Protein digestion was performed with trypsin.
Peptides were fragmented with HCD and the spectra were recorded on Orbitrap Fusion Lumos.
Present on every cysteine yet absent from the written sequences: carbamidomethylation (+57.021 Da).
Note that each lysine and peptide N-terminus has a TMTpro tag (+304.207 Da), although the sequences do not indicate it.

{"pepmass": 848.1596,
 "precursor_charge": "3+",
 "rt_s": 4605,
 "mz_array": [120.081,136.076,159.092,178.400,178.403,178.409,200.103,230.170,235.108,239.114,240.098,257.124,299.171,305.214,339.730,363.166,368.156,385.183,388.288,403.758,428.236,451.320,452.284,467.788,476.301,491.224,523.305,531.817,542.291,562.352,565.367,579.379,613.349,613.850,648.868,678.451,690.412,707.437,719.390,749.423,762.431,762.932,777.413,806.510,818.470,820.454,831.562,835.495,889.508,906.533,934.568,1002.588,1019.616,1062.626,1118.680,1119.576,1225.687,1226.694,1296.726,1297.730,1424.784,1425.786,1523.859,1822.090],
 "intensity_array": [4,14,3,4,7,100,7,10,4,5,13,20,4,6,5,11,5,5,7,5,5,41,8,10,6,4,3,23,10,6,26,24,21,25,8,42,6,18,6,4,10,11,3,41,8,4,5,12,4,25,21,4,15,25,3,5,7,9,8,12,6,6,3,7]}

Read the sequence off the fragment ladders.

The neutral mass calculated from the precursor m/z 848.1596 and charge 3+ is 2541.457 Da.

Starting from water plus a proton (19.018), the y series reads from the C-terminus:
y1 451.320: +432.302 = K(+304.21)
y2 579.379: +128.059 = Q
y3 707.437: +128.058 = Q
y4 835.495: +128.058 = Q
y5 906.533: +71.038 = A
y6 1019.616: +113.083 = L/I
y7 1118.680: +99.064 = V
From the end of the y ladder to the whole peptide (MH+): 1423.78 = a stretch that the mass alone does not identify

b series (read from the N-terminus; start 1.007, a proton):
b1 452.284: +451.277 = F with the terminal +304.21
b2 565.367: +113.083 = L/I
b3 678.451: +113.084 = L/I
b4 806.510: +128.059 = Q
b5 934.568: +128.058 = Q
b6 1062.626: +128.058 = Q
b7 1225.687: +163.061 = Y
b8 1296.726: +71.039 = A
b9 1424.784: +128.058 = Q
b10 1523.859: +99.075 = V

The matched sequence, FLIQQQYAQVLAQQQK, has a theoretical mass of 2541.456 Da. Caveat: nothing in these steps tells L from I.

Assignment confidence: near certain, 99%
Annotated peaks:
120.081: immonium F
136.076: immonium Y
200.103: internal-AQ
235.108: internal-YA
257.124: internal-QQ
299.171: internal-AQV
305.214: cleaved tag
363.166: internal-QYA
385.183: internal-QQQ
451.320: y1
452.284: b1
491.224: internal-QQYA
562.352: y2-NH3
565.367: b2
579.379: y2
678.451: b3
690.412: y3-NH3
707.437: y3
806.510: b4
818.470: y4-NH3
835.495: y4
889.508: y5-NH3
906.533: y5
934.568: b5
1002.588: y6-NH3
1019.616: y6
1062.626: b6
1118.680: y7
1225.687: b7
1226.694: b7 13C
1296.726: b8
1297.730: b8 13C
1424.784: b9
1425.786: b9 13C
1523.859: b10